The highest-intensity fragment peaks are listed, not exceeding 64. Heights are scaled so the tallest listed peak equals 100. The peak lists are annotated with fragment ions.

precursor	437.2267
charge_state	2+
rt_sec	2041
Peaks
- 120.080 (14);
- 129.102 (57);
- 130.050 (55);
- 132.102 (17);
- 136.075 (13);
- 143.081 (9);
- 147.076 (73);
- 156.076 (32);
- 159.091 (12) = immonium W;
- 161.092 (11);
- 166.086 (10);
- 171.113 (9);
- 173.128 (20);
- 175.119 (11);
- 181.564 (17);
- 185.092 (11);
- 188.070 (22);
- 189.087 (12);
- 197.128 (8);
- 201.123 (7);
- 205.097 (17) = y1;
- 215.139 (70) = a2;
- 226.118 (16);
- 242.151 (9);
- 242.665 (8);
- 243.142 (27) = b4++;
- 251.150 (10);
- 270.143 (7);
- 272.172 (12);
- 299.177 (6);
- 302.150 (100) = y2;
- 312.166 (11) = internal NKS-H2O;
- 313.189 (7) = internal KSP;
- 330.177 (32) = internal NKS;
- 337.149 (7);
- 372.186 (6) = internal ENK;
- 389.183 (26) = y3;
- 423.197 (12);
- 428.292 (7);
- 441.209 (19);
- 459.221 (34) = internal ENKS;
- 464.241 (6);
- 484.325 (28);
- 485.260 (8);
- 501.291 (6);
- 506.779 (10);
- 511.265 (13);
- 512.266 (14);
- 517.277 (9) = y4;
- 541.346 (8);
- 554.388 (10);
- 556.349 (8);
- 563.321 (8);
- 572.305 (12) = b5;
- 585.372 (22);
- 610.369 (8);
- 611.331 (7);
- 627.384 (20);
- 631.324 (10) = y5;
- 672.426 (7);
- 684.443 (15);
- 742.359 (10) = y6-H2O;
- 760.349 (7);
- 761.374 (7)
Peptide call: LENKSPW
Confidence in the match: secure
Competing matches: nothing close
PTMs: none; Calculated monoisotopic mass: 872.4392 Da; Error: -0.4 ppm; Intensity explained: 35%; Bonds covered: 5 of 6; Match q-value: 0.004; Source protein: NADH dehydrogenase [ubiquinone] 1 beta subcomplex subunit 6 (NDUFB6, O95139); Protein positions: 51-57; Measured neutral mass: 872.439 Da

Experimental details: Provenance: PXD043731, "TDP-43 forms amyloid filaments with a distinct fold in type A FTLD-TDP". Sample source (organism): Homo sapiens. Protein cleavage by chymotrypsin. MS/MS on Orbitrap Eclipse, fragmentation by HCD.